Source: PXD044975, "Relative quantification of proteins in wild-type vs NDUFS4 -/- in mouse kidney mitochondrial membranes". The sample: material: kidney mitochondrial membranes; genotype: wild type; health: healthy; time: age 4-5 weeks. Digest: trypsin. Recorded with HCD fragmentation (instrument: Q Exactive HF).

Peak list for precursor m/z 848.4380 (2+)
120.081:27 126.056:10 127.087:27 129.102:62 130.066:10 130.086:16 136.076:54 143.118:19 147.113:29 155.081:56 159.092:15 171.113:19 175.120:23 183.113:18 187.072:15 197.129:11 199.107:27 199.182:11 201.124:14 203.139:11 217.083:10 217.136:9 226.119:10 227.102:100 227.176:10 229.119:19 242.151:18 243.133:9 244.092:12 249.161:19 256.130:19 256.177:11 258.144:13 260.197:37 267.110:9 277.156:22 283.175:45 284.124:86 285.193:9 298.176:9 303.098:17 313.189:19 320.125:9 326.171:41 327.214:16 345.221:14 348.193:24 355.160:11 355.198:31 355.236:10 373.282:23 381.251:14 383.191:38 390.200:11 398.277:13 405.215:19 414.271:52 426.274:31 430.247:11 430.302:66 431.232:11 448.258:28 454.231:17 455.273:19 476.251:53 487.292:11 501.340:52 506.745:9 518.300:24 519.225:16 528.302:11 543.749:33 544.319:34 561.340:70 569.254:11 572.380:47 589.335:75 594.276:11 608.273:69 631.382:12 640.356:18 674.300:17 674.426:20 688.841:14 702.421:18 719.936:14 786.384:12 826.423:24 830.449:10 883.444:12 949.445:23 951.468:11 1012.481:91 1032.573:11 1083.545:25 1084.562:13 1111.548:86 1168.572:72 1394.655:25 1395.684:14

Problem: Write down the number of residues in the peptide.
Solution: 17 residues.

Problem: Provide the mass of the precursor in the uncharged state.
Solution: Mass (neutral) 1694.861 Da, computed as (m/z − 1.00728) × 2.

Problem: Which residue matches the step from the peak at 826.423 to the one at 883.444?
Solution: That is a gap of 57.021, so it matches glycine (G) (residue mass 57.021).

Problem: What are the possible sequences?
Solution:
* RVAQGQGEGEVGPEVAL: 99%

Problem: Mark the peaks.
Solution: 203.139 is y2, 256.177 is b2, 327.214 is b3, 455.273 is b4, 506.745 is b10 2+, 528.302 is y5, 640.356 is b6, 826.423 is b8, 883.444 is b9, 1012.481 is b10, 1111.548 is b11, 1168.572 is b12, 1394.655 is b14

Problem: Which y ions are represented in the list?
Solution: y2 and y5.

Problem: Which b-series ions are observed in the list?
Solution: b2, b3, b4, b6, b8, b9, b10, b11, b12 and b14.

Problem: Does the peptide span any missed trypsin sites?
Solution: The sequence shows 1: after R1.